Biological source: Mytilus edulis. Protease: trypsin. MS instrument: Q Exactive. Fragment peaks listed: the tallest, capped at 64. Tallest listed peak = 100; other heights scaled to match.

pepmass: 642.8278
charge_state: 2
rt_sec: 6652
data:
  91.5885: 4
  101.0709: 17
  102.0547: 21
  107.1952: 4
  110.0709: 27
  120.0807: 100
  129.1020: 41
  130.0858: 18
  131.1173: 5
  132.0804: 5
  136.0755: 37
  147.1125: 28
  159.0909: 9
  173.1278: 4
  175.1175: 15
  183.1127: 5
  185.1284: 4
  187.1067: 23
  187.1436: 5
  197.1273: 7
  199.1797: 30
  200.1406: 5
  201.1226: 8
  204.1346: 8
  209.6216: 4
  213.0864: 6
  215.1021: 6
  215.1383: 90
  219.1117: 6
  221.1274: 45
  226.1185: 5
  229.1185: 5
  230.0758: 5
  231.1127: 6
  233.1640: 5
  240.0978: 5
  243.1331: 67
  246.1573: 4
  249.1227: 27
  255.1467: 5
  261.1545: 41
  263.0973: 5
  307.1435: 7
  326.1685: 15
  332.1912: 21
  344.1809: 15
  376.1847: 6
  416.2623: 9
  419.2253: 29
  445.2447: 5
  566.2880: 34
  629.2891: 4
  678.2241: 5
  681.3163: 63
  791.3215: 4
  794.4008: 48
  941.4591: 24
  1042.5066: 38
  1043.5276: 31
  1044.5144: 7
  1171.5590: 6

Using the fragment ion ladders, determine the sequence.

The precursor has m/z 642.8278 and charge 2+, which gives a neutral mass of 1283.641 Da.

Reading from the C-terminal end, the y series starts at water plus a proton (19.018):
y1 147.1125: +128.0947 = K
y2 204.1346: +57.0221 = G
y3 261.1545: +57.0199 = G
y4 332.1912: +71.0367 = A
y5 419.2253: +87.0341 = S
y6 566.2880: +147.0627 = F
y7 681.3163: +115.0283 = D
y8 794.4008: +113.0845 = L/I
y9 941.4591: +147.0583 = F
y10 1042.5066: +101.0475 = T
y11 1171.5590: +129.0524 = E
MH+ minus the last y ion: 113.09 = L/I

b ions read from the N-terminal end; the starting point is a proton (1.007):
b2 243.1331: +242.1258 = a gap that may be E + L/I, or K + N (this step gives no order)
b3 344.1809: +101.0478 = T

Matched to LETFLDFSAGGK, 1283.640 Da calc. The masses do not tell L from I, so that choice is not read from the ladders.

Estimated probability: 99%
Peaks accounted for:
  147.1125 y_1
  204.1346 y_2
  261.1545 y_3
  332.1912 y_4
  419.2253 y_5
  566.2880 y_6
  681.3163 y_7
  794.4008 y_8
  941.4591 y_9
  1042.5066 y_10
  1171.5590 y_11
  243.1331 b_2
  344.1809 b_3
  129.1020 y_1-18
  130.0858 y_1-17
  187.1067 y_2-17
  326.1685 b_3-18
  215.1383 a_2
  201.1226 internal-LD-28
  221.1274 internal-TF-28
  229.1185 internal-LD
  231.1127 internal-TF-18
  249.1227 internal-TF
  376.1847 internal-FLD
  102.0547 E immonium
  120.0807 F immonium